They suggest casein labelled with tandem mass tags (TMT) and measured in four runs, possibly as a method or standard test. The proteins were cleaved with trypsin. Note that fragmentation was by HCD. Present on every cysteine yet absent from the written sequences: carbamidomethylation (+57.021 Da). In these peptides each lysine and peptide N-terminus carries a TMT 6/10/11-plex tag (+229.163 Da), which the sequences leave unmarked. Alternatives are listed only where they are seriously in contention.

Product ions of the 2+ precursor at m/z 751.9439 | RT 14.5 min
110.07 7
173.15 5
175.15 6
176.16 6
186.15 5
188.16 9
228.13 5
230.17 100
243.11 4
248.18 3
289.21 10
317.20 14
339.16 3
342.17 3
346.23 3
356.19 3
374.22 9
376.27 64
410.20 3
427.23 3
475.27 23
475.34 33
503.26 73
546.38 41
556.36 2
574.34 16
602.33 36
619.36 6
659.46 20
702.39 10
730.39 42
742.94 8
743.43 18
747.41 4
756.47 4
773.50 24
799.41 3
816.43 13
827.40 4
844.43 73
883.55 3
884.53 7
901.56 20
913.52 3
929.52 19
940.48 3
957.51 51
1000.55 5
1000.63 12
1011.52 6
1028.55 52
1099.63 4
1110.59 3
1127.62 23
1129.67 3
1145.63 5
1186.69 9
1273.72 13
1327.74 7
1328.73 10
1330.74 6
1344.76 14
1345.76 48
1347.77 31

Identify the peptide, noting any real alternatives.
SGEVQNLAVK (prob. 99%)

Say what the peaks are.
376.27 = y1 +K, 475.34 = y2 +V, 546.38 = y3 +A, 659.46 = y4 +L, 773.50 = y5 +N, 901.56 = y6 +Q, 1000.63 = y7 +V, 1129.67 = y8 +E, 1186.69 = y9 +G, 317.20 = b1 +S, 374.22 = b2 +G, 503.26 = b3 +E, 602.33 = b4 +V, 730.39 = b5 +Q, 844.43 = b6 +N, 957.51 = b7 +L, 1028.55 = b8 +A, 1127.62 = b9 +V, 756.47 = y5-NH3, 884.53 = y6-NH3, 827.40 = b6-NH3, 940.48 = b7-NH3, 1011.52 = b8-NH3, 1110.59 = b9-NH3, 289.21 = a1, 346.23 = a2, 475.27 = a3, 574.34 = a4, 702.39 = a5, 816.43 = a6, 929.52 = a7, 1000.55 = a8, 1099.63 = a9, 742.94 = parent-H2O^2+, 743.43 = parent-NH3^2+, 228.13 = internal VQ, 243.11 = internal QN, 342.17 = internal VQN, 356.19 = internal QNL, 427.23 = internal QNLA, 230.17 = intact tag

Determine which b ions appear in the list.
b1, b2, b3, b4, b5, b6, b7, b8 and b9.

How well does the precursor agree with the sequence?
Calculation gives m/z 751.9508, hence an error of -9.1 ppm.

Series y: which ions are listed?
y1, y2, y3, y4, y5, y6, y7, y8 and y9.